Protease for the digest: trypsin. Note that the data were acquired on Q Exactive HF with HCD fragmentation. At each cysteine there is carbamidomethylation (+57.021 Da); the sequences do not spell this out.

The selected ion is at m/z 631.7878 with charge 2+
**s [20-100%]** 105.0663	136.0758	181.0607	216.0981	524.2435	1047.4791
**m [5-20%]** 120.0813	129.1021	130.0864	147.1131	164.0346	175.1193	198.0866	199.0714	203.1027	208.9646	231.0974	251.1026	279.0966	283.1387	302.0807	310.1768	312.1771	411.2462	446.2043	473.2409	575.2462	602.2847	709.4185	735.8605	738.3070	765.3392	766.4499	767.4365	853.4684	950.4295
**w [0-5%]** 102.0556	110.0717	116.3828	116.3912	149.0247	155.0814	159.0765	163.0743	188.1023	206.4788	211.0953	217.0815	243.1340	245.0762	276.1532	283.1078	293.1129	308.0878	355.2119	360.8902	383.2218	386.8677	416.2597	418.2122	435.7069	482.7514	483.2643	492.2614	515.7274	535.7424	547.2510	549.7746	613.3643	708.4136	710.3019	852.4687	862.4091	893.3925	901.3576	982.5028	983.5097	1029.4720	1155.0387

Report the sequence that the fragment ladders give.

Converting the precursor at m/z 631.7878 (2+) to neutral mass gives 1261.561 Da.

Beginning at water plus a proton (19.018), read the y ions from the C-terminus:
y1 147.1131: +128.0953 = K
y2 310.1768: +163.0637 = Y
y3 473.2409: +163.0641 = Y
y4 602.2847: +129.0438 = E
y5 765.3392: +163.0545 = Y
y7 950.4295: +185.0903 = possibly A + N, or G + Q (order not shown)
y8 1047.4791: +97.0496 = P
From the last y ion to the whole peptide (MH+): 215.09 = possibly N + T, or Q + S (order not shown)

Combined: [gap 215.09]P[gap 185.0903]YEYYK. These steps give only the mass of each gap.

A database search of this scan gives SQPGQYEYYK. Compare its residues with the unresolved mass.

215.09 Da is SQ, whose residues add up to 215.091.
185.0903 Da is GQ, whose residues add up to 185.080.
Calculated mass 1261.562 Da; observed 1261.561 Da.

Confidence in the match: 99%
Ions assigned:
y(1)	147.1131
y(2)	310.1768
y(3)	473.2409
y(4)	602.2847
y(5)	765.3392
y(7)	950.4295
y(8)	1047.4791
y(8)^2	524.2435
b(2)	216.0981
y(1)-H2O	129.1021
y(1)-NH3	130.0864
y(8)-H2O	1029.4720
y(8)-NH3^2	515.7274
b(2)-H2O	198.0866
b(2)-NH3	199.0714
a(2)	188.1023
int(PG)	155.0814
int(QPG)	283.1387
int(YE)	293.1129
int(PGQY)	446.2043
int(PGQYE)	575.2462
int(PGQYEY)	738.3070
imm(E)	102.0556
imm(Y)	136.0758